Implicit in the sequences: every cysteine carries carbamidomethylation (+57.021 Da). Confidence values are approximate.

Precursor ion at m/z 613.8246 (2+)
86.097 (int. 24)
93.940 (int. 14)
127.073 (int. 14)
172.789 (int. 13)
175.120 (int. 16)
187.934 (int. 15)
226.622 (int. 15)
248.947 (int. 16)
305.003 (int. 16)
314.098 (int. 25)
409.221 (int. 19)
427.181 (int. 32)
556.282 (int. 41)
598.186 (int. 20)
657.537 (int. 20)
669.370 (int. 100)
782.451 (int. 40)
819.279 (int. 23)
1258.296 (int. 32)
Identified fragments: y5 (669.370) | y4 (556.282) | y6 (782.451) | b4-H2O (427.181) | b3-H2O (314.098) | immonium L/I (86.097) | y3 (409.221) | y1 (175.120)
Suggested sequence: EDSLLIFAYR
Match confidence: confident
Molecular formula: C57H87N13O17 | Precursor error: +0.3 ppm | Share of listed intensity explained: 60% | Bonds covered: 5 of 9 | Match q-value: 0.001 | From protein: Myb-like domain-containing protein (GSPATT00003029001, A0DYE4) | Position in protein: 143-152 | Observed mass: 1225.635 Da | Order not fixed by the main ion series: E1-L4, A8-Y9

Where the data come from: Species sampled: Paramecium tetraurelia. Proteins were proteolysed with trypsin. Spectrometer: timsTOF Pro 2.